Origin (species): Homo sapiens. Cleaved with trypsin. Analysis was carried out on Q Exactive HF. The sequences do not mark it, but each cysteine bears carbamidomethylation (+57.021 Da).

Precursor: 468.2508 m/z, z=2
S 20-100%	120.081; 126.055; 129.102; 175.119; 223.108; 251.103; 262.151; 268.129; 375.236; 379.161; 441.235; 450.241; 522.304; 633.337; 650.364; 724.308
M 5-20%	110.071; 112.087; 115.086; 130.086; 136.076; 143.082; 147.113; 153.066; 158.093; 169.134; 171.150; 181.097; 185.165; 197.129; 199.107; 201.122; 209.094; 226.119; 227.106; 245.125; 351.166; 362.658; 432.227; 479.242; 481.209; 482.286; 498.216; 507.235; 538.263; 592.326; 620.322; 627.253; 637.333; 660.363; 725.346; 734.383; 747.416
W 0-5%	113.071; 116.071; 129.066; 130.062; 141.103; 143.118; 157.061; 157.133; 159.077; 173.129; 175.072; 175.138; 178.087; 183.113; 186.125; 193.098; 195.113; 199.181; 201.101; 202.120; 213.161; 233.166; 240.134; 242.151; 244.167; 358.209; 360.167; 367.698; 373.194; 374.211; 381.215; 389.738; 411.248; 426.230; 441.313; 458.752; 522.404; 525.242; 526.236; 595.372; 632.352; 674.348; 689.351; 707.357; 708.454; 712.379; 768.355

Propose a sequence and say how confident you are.
QFGVELSR
Reliability: near certain

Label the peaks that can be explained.
ion	m/z
immonium R-NH3	112.087
immonium F	120.081
y1-NH3	158.093
y1	175.119
y2-NH3	245.125
y2	262.151
y3-NH3	358.209
y3	375.236
b4	432.227
y6	660.363
b6	674.348

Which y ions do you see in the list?
y1, y2, y3 and y6.

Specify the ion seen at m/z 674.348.
At m/z 674.348: b6, corresponding to the first 6 residues (QFGVEL), charge 1+.

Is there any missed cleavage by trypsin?
No missed cleavages.

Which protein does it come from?
Unconventional myosin-IXa (MYO9A, B2RTY4), residues 2060 to 2067.